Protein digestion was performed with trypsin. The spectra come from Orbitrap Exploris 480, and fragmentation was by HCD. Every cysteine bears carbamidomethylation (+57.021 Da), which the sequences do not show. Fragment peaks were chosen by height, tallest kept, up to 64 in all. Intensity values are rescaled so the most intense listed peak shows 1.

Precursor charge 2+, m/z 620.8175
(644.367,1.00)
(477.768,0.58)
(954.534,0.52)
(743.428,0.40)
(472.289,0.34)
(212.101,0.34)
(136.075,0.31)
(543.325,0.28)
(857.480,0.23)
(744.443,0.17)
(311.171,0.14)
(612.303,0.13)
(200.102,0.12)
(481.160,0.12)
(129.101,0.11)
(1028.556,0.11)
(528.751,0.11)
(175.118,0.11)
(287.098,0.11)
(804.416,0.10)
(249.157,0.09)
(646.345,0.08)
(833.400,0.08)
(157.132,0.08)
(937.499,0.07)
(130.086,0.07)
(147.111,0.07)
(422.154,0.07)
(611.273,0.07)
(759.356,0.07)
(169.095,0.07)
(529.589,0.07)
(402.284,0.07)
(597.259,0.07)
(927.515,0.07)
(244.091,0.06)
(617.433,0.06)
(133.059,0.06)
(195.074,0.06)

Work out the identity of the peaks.
y1 (175.12), y4 (472.29), y5 (543.33), y6 (644.37), y7 (743.43), y8 (857.48), y9 (954.53), y9^2+ (477.77), b3 (287.10), b6 (597.26), y9-NH3 (937.50), b5-NH3 (481.16), precursor-NH3^2+ (612.30), int. AP (169.10), int. NP (212.10), int. PNV (311.17)

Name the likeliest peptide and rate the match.
DGNPNVTAPVTR [firm, 99%]